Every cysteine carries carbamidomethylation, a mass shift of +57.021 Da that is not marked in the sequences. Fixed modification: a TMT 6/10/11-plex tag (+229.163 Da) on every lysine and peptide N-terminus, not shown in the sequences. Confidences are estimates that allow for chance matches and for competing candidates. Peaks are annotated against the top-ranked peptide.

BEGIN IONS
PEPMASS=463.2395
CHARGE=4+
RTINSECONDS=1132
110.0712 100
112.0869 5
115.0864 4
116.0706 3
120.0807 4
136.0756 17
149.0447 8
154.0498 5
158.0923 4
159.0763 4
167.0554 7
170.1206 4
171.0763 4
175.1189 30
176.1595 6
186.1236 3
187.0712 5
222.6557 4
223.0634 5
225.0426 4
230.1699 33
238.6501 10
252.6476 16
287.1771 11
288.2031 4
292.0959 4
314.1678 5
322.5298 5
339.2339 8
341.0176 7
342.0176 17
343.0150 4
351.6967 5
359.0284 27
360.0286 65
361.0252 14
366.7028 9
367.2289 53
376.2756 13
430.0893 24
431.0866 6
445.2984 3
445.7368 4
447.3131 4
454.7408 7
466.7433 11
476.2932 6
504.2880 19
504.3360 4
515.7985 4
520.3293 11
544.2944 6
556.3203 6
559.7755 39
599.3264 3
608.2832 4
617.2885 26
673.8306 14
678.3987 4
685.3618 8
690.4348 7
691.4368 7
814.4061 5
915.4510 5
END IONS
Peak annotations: {"imm(H)": 110.0712, "imm(R-NH3)": 112.0869, "y1-NH3": 158.0923, "int(GE-CO)": 159.0763, "y1": 175.1189, "int(GE)": 187.0712, "y3++": 222.6557, "cleaved tag": 230.1699, "b2++": 252.6476, "y4++": 287.1771, "y2": 288.2031, "a1": 339.2339, "y5++": 351.6967, "b4++": 366.7028, "b1": 367.2289, "y7++": 466.7433, "a2": 476.2932, "b2": 504.2880, "y4-NH3": 556.3203, "y9++": 559.7755, "y10-H2O++": 608.2832, "y10++": 617.2885, "y11++": 673.8306, "y5-NH3": 685.3618, "y6-NH3": 814.4061, "y7-NH3": 915.4510}
Suggested sequence: HHLDGETEEERIR
Confidence: 0.99
Molecular formula: C74[13C]4H125N24[15N]O27 | Monoisotopic mass: 1848.9281 Da | Intensity explained: 56% | Bond coverage: 10 of 12 | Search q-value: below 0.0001 | Protein match: Glutathione S-transferase Mu 1 (Gstm1, P10649) | Location: 84-96 | Order not fixed by the main ion series: G5-E6, T7-E8

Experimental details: Sample organism: Mus musculus. Conditions of this sample: strain: C57BL/6N; sex: male and female mixed in TMT set. Enzyme: trypsin. How were the spectra acquired? On Orbitrap Exploris 240, using HCD.